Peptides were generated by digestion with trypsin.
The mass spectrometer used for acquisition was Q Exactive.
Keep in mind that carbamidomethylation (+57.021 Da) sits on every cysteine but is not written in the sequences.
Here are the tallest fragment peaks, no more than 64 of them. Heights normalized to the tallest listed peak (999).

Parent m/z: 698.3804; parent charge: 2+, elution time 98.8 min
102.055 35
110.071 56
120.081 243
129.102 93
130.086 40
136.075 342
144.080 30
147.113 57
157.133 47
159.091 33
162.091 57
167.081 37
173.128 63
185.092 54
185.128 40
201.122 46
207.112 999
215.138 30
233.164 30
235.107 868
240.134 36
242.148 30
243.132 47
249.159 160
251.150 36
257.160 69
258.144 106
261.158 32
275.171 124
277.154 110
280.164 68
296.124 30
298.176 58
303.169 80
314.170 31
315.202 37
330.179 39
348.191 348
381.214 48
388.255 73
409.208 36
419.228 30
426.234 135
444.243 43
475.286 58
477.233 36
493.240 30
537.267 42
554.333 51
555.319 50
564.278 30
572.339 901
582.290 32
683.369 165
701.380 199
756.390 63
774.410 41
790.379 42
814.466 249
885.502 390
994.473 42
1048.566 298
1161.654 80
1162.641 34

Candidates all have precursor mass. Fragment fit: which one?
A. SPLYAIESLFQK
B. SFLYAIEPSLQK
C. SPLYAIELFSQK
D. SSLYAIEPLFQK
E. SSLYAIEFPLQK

Result: B, SFLYAIEPSLQK. b and y ion matches: 5 for A, 13 for B, 5 for C, 3 for D and 4 for E.

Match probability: 0.99
Annotated peaks: Imm-E at 102.055 | Imm-F at 120.081 | y1-H2O at 129.102 | y1-NH3 at 130.086 | Imm-Y at 136.075 | y1 at 147.113 | int AI-CO at 157.133 | int PS-H2O at 167.081 | int SL-CO at 173.128 | int PS at 185.092 | int AI at 185.128 | int SL at 201.122 | a2 at 207.112 | int IE-CO at 215.138 | int FL-CO at 233.164 | b2 at 235.107 | int LQ at 242.148 | int IE at 243.132 | int LY-CO at 249.159 | y2-H2O at 257.160 | y2-NH3 at 258.144 | int FL at 261.158 | y2 at 275.171 | int LY at 277.154 | int PSL-H2O at 280.164 | int PSL at 298.176 | int AIE at 314.170 | b3-H2O at 330.179 | b3 at 348.191 | y3 at 388.255 | int PSLQ at 426.234 | y4 at 475.286 | int YAIE at 477.233 | b4-H2O at 493.240 | y5-H2O at 554.333 | b5-H2O at 564.278 | y5 at 572.339 | b5 at 582.290 | y6-H2O at 683.369 | y6 at 701.380 | y7 at 814.466 | y8 at 885.502 | y9 at 1048.566 | y10 at 1161.654